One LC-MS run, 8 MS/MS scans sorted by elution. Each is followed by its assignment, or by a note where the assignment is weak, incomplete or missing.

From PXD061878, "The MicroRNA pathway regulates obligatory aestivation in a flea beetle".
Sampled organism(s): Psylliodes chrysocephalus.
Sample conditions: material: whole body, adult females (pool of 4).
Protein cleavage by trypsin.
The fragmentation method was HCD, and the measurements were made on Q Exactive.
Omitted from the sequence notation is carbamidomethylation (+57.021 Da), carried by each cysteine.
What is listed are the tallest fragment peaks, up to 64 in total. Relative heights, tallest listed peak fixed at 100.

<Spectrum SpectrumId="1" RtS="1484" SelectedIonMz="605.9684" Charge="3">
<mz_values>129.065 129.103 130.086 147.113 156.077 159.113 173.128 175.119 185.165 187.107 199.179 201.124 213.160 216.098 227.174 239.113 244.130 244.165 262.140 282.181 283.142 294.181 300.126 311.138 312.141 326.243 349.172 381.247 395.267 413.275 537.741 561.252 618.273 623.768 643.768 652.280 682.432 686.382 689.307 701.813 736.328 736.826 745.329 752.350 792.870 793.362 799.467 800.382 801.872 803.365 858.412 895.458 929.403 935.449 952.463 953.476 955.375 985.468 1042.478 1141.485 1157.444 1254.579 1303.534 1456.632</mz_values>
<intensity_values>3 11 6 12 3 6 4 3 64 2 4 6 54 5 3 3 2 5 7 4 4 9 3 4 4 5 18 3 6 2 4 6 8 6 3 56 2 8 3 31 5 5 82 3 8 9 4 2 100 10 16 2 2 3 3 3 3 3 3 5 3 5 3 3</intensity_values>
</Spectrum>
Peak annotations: y1 +K (147.113) | y2 +D (262.140) | y3 +S (349.172) | y5 +PD (561.252) | y6 +G (618.273) | y7 +A (689.307) | y10 2+ +RDN (537.741) | y12 2+ +GD (623.768) | y13 2+ +G (652.280) | y14 2+ +V (701.813) | y15 2+ +S (745.329) | y16 2+ +L (801.872) | y17 2+ +L (858.412) | b2 +VL (213.160) | b3 +L (326.243) | b4 +S (413.275) | y1-H2O (129.103) | y1-NH3 (130.086) | y2-H2O (244.130) | y13-NH3 2+ (643.768) | y15-H2O 2+ (736.328) | y16-H2O 2+ (792.870) | y16-NH3 2+ (793.362) | b4-H2O (395.267) | a2 (185.165) | internal AG (129.065) | internal SV-CO (159.113) | internal LS-CO (173.128) | internal SV (187.107) | internal LL-CO (199.179) | internal LS (201.124) | internal LL (227.174) | y15-H2O 2+ isotope (736.826)
Interpretation: VLLSVGGDRDNAGPDSDK with an M+1 precursor
ID confidence: 99%

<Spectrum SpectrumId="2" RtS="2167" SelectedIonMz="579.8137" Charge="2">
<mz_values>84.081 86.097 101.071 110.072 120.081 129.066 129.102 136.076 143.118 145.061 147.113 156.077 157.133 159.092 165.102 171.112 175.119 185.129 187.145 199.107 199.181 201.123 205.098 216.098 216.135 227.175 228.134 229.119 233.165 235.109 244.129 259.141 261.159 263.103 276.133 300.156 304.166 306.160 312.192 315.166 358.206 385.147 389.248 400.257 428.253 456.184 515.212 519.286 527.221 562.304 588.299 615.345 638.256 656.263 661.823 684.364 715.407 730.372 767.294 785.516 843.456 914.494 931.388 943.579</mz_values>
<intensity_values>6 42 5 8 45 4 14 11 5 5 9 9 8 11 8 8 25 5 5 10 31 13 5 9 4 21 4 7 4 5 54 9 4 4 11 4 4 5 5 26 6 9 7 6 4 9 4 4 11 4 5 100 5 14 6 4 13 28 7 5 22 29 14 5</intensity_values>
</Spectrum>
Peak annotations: y1 +R (175.119) | y3 +TL (389.248) | y5 +PE (615.345) | y6 +D (730.372) | y7 +L (843.456) | y8 +A (914.494) | b2 +SG (145.061) | b3 +V (244.129) | b4 +A (315.166) | b5 +L (428.253) | a3 (216.135) | a5 (400.257) | internal VA-CO (143.118) | internal AL-CO (157.133) | internal VA (171.112) | internal AL (185.129) | internal LD-CO (201.123) | internal GVA (228.134) | internal LD (229.119) | internal ALD (300.156) | immonium L/I (86.097)
Interpretation: SGVALDPETLR with an M+1 precursor
ID confidence: 99%

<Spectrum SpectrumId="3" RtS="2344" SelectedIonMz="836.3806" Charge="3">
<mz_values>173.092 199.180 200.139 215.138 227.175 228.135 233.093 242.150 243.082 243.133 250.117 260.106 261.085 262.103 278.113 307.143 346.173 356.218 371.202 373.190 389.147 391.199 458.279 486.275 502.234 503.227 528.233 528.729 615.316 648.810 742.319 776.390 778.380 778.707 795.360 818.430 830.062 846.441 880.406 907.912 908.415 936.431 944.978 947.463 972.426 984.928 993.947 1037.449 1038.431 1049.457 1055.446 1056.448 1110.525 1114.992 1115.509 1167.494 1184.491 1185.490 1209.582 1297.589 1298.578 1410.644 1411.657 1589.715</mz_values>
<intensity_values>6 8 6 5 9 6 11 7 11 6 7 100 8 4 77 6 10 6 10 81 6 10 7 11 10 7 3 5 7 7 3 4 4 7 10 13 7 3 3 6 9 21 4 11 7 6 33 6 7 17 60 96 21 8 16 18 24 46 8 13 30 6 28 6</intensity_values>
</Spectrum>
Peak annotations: y3 +HSK (371.202) | y6 +IYE (776.390) | y13 (1589.715) | y13 2+ (795.360) | y16 2+ +GPA (907.912) | y17 2+ +G (936.431) | y18 2+ +N[+0.9840] (993.947) | y20 2+ +IE (1114.992) | b2 +YN (278.113) | b3 +I (391.199) | b11 (1115.509) | y18-H2O 2+ (984.928) | y19-H2O 2+ (1049.457) | b2-H2O (260.106) | b2-NH3 (261.085) | b3-H2O (373.190) | b4-H2O (502.234) | b14-NH3 2+ (742.319) | a2 (250.117) | internal NI-CO (200.139) | internal IE-CO (215.138) | internal NI (228.135) | internal IE (243.133) | y16 2+ isotope (908.415)
Interpretation: YNIEN[+0.9840]GGPAPTHFTDDIYEHSK with an M+1 precursor
ID confidence: 80%

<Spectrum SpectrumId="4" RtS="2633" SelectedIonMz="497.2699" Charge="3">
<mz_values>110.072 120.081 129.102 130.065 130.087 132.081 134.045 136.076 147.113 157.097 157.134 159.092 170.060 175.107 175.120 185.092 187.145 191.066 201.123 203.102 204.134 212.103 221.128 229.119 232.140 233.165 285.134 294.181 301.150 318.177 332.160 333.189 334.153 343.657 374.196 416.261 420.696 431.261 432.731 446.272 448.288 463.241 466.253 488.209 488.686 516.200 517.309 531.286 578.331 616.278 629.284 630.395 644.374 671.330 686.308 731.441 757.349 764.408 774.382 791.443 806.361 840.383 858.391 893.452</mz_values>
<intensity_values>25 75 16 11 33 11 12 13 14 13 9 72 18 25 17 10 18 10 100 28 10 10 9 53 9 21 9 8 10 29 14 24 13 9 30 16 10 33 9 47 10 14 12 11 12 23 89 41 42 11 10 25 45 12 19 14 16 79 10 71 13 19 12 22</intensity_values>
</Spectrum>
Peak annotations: y1 +R (175.120) | y2 +G (232.140) | y3 +T (333.189) | y4 +L (446.272) | y5 +A (517.309) | y6 +L (630.395) | y7 +T (731.441) | b2 +HF (285.134) | b4 +AC (516.200) | b5 +L (629.284) | b6 +G (686.308) | b6 2+ (343.657) | b7 +A (757.349) | b8 +T (858.391) | b8-H2O (840.383) | b8-H2O 2+ (420.696) | a4 (488.209) | immonium H (110.072) | immonium F (120.081)
Interpretation: HFACLGATLALTGR with an M+2 precursor
ID confidence: 90%

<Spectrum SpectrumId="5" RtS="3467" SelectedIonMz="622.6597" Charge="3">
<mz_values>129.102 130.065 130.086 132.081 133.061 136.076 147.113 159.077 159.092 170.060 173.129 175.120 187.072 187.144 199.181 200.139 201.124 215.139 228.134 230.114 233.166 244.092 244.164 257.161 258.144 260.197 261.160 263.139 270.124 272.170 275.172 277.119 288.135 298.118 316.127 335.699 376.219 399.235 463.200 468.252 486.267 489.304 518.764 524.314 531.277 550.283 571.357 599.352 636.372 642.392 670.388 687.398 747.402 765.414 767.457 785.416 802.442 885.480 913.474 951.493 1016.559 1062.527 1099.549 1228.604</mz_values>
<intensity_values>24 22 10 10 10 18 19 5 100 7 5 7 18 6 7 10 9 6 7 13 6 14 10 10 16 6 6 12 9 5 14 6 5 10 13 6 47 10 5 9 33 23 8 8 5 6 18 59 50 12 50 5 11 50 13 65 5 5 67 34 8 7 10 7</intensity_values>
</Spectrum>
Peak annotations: y1 +K (147.113) | y2 +Q (275.172) | y3 +T (376.219) | y4 +L (489.304) | y5 +F (636.372) | y6 +E (765.414) | y7 +W (951.493) | b3 +RLE (399.235) | b4 +S (486.267) | b5 +I (599.352) | b6 +A (670.388) | b6 2+ (335.699) | b7 +D (785.416) | b8 +Q (913.474) | b9 +W (1099.549) | b9 2+ (550.283) | b10 +E (1228.604) | y1-H2O (129.102) | y1-NH3 (130.086) | y2-H2O (257.161) | y2-NH3 (258.144) | y6-H2O (747.402) | y8-NH3 (1062.527) | y8-H2O 2+ (531.277) | b4-H2O (468.252) | a5 (571.357) | a6 (642.392) | a8 (885.480) | internal AD-CO (159.077) | internal SI-CO (173.129) | internal AD (187.072) | internal LT-CO (187.144) | internal SI (201.124) | internal LT (215.139) | internal TQ (230.114) | internal FL-CO (233.166) | internal DQ (244.092) | internal FL (261.160) | internal EF (277.119) | internal WE-CO (288.135) | internal WE-H2O (298.118) | internal WE (316.127) | internal WEF (463.200) | immonium W (159.092)
Interpretation: RLESIADQWEFLTQK with an M+2 precursor
ID confidence: 99%

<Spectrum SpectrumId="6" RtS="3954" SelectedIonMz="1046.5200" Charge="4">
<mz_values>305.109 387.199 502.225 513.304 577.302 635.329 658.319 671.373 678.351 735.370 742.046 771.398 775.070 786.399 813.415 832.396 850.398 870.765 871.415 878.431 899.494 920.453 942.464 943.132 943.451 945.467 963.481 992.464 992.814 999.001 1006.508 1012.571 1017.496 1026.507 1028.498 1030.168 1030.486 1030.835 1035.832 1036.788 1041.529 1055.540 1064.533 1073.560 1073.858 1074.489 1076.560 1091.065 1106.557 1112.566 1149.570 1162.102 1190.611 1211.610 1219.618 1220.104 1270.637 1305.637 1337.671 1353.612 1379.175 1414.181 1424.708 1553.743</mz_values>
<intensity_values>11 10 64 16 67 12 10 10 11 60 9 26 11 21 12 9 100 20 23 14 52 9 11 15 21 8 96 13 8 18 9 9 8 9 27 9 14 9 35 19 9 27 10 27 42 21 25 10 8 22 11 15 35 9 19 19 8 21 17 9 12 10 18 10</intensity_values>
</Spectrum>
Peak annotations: y5 (577.302) | y6 +T (678.351) | y7 +G (735.370) | y8 +D (850.398) | y9 +L (963.481) | y10 +L (1076.560) | y11 +N (1190.611) | y12 +F (1337.671) | y13 +S (1424.708) | y14 2+ +F (786.399) | y21 2+ (1149.570) | b3 +RTE (387.199) | b4 +N[+0.9840] (502.225) | b6 +GV (658.319) | b7 +L (771.398) | b8 +K (899.494) | b12 2+ (635.329) | b16 2+ (878.431) | b17 2+ +Q (942.464) | b18 2+ +L (999.001) | b19 2+ +L (1055.540) | b20 2+ +N (1112.566) | b20 3+ (742.046) | b21 2+ +V (1162.102) | b21 3+ (775.070) | b22 2+ +D (1219.618) | b22 3+ (813.415) | b24 2+ +GD (1305.637) | b24 3+ (870.765) | b25 2+ +F (1379.175) | b28 3+ +SFN (1035.832) | y5-CH4SO (513.304) | y7-CH4SO (671.373) | y8-H2O (832.396) | y9-H2O (945.467) | y10-CH4SO (1012.571) | b26-NH3 2+ (1414.181)
Interpretation: RTEN[+0.9840]GVLKPGTDKENDQLLNVDGDFSFNLLDGTPM[+15.9949]SVK with an M+2 precursor
ID confidence: 90%

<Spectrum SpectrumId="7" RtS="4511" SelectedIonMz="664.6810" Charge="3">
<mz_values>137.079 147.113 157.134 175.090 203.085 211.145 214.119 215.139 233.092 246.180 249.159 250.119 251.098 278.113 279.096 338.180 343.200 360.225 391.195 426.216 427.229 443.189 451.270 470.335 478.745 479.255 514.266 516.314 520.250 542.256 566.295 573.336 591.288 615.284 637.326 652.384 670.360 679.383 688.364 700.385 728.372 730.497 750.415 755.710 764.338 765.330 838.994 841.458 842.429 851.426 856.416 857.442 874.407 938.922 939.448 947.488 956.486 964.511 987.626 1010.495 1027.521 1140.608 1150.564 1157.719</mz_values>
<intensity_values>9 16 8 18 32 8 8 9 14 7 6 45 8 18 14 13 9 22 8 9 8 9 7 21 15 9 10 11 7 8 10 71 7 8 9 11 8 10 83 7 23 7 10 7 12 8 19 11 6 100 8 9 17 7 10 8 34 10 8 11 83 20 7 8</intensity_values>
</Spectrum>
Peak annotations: y1 +K (147.113) | y2 +V (246.180) | y3 +N (360.225) | y5 +GV (516.314) | y6 +G (573.336) | y7 +D (688.364) | y8 +Y (851.426) | y8 2+ (426.216) | y9 +I (964.511) | y11 +DA (1150.564) | b2 +NY (278.113) | b3 +L (391.195) | b5 +SH (615.284) | b6 +L (728.372) | b7 +L (841.458) | b8 +D (956.486) | b8 2+ (478.745) | b9 +A (1027.521) | b9 2+ (514.266) | b10 +I (1140.608) | y3-NH3 (343.200) | y9-NH3 (947.488) | b8-NH3 (939.448) | b9-NH3 (1010.495) | a2 (250.119) | internal VN (214.119) | internal YD (279.096) | internal LSH (338.180)
Interpretation: NYLSHLLDAIYDGGVNVK with an M+1 precursor
ID confidence: 99%

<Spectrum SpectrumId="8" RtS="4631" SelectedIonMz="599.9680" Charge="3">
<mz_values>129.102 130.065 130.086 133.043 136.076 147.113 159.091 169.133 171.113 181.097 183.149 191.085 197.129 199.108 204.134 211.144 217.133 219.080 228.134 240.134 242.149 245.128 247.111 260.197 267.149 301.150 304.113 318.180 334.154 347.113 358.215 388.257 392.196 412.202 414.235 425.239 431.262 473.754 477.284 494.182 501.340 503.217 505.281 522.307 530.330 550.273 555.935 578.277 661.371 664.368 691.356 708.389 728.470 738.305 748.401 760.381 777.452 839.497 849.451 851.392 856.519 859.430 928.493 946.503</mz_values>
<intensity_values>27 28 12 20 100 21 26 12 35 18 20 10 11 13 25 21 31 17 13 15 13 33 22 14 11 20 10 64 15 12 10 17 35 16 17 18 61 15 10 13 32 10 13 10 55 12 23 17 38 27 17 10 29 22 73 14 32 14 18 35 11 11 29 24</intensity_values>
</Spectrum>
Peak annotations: y1 +K (147.113) | y2 +G (204.134) | y3 +N (318.180) | y4 +I (431.262) | y5 +V (530.330) | y6 +M (661.371) | y7 +S (748.401) | y8 +T (849.451) | y9 +P (946.503) | y9 2+ (473.754) | b2 +IP (211.144) | b3 +F (358.215) | b4 +F (505.281) | b5 +W (691.356) | b6 +C (851.392) | y1-H2O (129.102) | y1-NH3 (130.086) | y3-NH3 (301.150) | y4-NH3 (414.235) | y9-H2O (928.493) | a2 (183.149) | a4 (477.284) | internal PT-CO (171.113) | internal PT-H2O (181.097) | internal SM-CO (191.085) | internal PT (199.108) | internal PF-CO (217.133) | internal SM (219.080) | internal IN (228.134) | internal PF (245.128) | internal FW (334.154) | internal PFF (392.196) | internal FWC (494.182) | internal PFFW (578.277) | internal PFFWC (738.305) | immonium C(cam) (133.043) | immonium W (159.091)
Interpretation: IPFFWCPTSMVINGK with an M+1 precursor
ID confidence: 99%